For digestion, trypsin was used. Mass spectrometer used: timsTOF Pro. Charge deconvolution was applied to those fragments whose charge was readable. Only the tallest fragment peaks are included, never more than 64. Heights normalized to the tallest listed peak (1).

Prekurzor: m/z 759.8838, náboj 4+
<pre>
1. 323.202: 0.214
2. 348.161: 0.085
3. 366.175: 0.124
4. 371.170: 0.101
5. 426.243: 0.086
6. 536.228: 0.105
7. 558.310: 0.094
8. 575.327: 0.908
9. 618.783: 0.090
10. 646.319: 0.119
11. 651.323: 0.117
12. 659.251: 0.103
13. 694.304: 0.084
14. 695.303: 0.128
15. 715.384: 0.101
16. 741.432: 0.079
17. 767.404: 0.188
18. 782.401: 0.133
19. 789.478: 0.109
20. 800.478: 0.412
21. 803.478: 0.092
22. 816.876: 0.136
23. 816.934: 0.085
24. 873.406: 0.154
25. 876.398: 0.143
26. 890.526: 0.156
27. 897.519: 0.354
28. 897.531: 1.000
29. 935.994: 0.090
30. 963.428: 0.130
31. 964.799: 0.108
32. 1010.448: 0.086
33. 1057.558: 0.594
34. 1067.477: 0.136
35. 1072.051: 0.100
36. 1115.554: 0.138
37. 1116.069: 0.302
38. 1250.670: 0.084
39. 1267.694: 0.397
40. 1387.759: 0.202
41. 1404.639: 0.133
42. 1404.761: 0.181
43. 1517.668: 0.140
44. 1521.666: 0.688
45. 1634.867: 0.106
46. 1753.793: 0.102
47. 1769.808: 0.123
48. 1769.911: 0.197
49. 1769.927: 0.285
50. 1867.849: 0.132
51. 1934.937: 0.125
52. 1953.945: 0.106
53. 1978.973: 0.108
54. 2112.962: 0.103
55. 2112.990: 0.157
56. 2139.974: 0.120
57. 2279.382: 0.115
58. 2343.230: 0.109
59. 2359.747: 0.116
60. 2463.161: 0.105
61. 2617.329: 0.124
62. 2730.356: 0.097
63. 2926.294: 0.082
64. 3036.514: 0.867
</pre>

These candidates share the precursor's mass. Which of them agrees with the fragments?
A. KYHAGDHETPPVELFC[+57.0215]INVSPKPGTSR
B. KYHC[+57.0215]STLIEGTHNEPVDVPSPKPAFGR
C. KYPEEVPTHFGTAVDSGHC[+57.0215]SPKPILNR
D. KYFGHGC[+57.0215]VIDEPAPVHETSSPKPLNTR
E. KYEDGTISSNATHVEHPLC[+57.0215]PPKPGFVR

E (KYEDGTISSNATHVEHPLC[+57.0215]PPKPGFVR). Matched b and y ion counts: 1 for A, 0 for B, 1 for C, 0 for D and 19 for E.

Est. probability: 0.99
Matched peaks:
  366.175 internal HVE
  536.228 b(4)
  558.310 y(5)-NH3
  575.327 y(5)
  694.304 b(6)
  767.404 y(13) 2+
  800.478 y(7)
  816.876 b(15) 2+
  816.934 y(14) 2+
  876.398 b(8)-H2O
  897.531 y(8)
  935.994 y(16) 2+
  963.428 b(9)-H2O
  1057.558 y(9)
  1072.051 y(19) 2+
  1115.554 y(20) 2+
  1250.670 y(11)-NH3
  1267.694 y(11)
  1404.639 b(13)
  1404.761 y(12)
  1769.808 b(16)
  1769.927 y(15)
  2139.974 b(19)
  2343.230 y(21)
  3036.514 p